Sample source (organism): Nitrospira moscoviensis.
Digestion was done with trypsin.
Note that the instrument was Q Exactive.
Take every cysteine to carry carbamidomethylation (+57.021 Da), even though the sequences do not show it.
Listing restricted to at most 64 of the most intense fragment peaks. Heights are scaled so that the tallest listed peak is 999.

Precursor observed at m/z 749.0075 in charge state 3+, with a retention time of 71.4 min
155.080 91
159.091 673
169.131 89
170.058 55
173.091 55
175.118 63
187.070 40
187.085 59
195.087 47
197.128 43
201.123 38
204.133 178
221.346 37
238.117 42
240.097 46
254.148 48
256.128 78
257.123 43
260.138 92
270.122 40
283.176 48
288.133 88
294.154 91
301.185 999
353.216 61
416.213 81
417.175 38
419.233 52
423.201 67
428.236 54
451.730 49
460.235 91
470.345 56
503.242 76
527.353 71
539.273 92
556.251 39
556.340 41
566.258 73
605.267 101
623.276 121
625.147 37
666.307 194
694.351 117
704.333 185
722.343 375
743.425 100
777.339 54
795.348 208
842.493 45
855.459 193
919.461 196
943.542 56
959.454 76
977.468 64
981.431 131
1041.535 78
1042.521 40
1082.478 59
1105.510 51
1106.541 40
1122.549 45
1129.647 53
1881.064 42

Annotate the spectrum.
mz,ion
155.080,internal-PG
159.091,immonium W
169.131,internal-VP-28
173.091,a2
195.087,internal-HG
197.128,internal-VP
204.133,y2
238.117,internal-PGT-18
254.148,internal-GVP
256.128,internal-PGT
260.138,internal-TW-28
270.122,internal-TW-18
283.176,y3-18
288.133,internal-TW
294.154,internal-VHG
301.185,y3
416.213,y4
417.175,internal-TWE
503.242,y5
566.258,b5
605.267,b6-18
623.276,b6
666.307,y6
694.351,a7
704.333,b7-18
722.343,b7
777.339,y7-18
795.348,y7
959.454,b10-18
977.468,b10
981.431,y8
1082.478,y9

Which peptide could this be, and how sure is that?
EAEVHGVPGTWTWEYSDPGK, 0.99
Apparently also in the isolation window: QQLWTVSEPAVLK [z=2] - b2 257.123, y5 527.353, y7 743.425, y8 842.493, y9 943.542